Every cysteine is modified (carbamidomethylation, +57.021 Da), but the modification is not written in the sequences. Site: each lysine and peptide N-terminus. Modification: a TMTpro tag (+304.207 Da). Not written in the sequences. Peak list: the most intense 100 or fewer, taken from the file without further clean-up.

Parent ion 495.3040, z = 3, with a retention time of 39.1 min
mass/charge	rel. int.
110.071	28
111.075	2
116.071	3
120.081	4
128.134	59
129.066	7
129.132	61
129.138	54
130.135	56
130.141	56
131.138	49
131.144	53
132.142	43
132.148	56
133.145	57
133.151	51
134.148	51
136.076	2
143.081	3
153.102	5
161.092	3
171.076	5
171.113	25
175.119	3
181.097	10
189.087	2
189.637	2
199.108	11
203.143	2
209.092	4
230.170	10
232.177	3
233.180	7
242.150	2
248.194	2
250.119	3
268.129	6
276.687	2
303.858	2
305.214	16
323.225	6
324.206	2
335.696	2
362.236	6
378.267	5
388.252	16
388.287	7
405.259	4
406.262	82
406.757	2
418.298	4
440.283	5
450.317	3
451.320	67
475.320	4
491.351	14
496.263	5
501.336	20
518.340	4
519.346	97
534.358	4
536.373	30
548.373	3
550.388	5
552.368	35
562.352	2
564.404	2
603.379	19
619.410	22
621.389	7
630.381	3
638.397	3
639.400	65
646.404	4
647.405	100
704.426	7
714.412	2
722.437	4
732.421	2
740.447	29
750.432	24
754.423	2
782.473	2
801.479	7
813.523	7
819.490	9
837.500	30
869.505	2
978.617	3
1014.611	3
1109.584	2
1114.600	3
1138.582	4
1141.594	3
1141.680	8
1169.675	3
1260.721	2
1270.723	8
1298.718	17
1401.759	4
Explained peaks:
451.320  y1 +K
552.368  y2 +T
276.687  y2++
639.400  y3 +S
740.447  y4 +T
837.500  y5 +P
406.262  b1 +T
519.346  b2 +L
647.405  b3 +Q
534.358  y2-H2O
621.389  y3-H2O
722.437  y4-H2O
819.490  y5-H2O
501.336  b2-H2O
630.381  b3-NH3
378.267  a1
491.351  a2
619.410  a3
161.092  internal-TS-CO
171.076  internal-TS-H2O
171.113  internal-PT-CO
181.097  internal-PT-H2O
189.087  internal-TS
199.108  internal-PT
242.150  internal-LQ
305.214  intact tag
128.134  reporter ion
129.132  reporter ion
129.138  reporter ion
130.135  reporter ion
130.141  reporter ion
131.138  reporter ion
131.144  reporter ion
132.142  reporter ion
132.148  reporter ion
133.145  reporter ion
133.151  reporter ion
134.148  reporter ion
Proposed peptides:
  TLQPTSTK, near certain
Modifications: only the fixed ones
Elemental formula: C53[13C]14H116N12[15N]4O20
Precursor mass error: -0.1 ppm
Matched intensity: 79%
Backbone bonds with an ion: 7 of 7
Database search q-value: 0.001
Neutral mass: 1482.890 Da
Peptide ends: one end was not made by the enzyme
Residues whose order the peaks leave open: none

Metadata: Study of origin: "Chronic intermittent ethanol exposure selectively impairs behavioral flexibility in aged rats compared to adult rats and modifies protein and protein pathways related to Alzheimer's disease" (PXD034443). organism=Rattus norvegicus. Sample details: material: hippocampus; time: aged (70 weeks old at start); tmt mix: ethanol gavage and water gavage rats; fraction: 10. Proteolytic enzyme: trypsin. The measurements were made on Q Exactive HF.